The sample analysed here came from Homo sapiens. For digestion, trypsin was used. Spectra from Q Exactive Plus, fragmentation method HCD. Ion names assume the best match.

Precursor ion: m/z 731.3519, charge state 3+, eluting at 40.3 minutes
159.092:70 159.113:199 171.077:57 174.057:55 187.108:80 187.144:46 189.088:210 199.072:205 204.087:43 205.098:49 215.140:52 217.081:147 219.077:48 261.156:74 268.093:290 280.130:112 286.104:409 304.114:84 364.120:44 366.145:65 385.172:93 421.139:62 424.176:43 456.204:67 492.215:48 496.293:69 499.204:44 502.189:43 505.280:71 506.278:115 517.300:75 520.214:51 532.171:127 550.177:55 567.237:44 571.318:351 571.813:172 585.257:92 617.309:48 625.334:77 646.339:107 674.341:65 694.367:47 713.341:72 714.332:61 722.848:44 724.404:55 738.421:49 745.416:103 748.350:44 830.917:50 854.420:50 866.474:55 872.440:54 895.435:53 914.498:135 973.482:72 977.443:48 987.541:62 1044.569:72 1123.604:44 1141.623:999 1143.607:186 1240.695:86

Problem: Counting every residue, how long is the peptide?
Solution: 19 amino acid residues.

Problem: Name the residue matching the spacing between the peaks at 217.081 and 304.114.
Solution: The interval measures 87.033 and matches serine (S), residue mass 87.032.

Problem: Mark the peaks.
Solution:
159.11: internal SV-CO
187.11: internal SV
189.09: a2+
199.07: b2-H2O+
217.08: b2+
286.10: b3-H2O+
304.11: b3+
364.12: internal SEM[Oxidation]
385.17: b4-H2O+
421.14: internal GSEM[Oxidation]
517.30: y4+
571.32: y9++
625.33: internal PGK[GG]VE
646.34: y5+
694.37: y11++
745.42: y6+
830.92: y14++
895.44: y15++
987.54: y7+
1044.57: y8+
1123.60: y9-H2O+
1141.62: y9+
1240.70: y10+

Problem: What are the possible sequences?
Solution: DTSVEGSEM[Oxidation]VPGK[GG]VELQEK (very high, 98%)

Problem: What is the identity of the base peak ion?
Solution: The peak at m/z 1141.623 is y9+: the last 9 residues (PGKVELQEK), charge 1+.

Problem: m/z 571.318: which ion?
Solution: The peak at m/z 571.318 is assigned to y9++, which represents the last 9 residues (PGKVELQEK), charge 2+.

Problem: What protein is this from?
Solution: Regulator of chromosome condensation (RCC1, P18754), residues 102 to 120.

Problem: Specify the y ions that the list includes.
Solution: y4, y5, y6, y7, y8, y9, y10, y11, y14 and y15.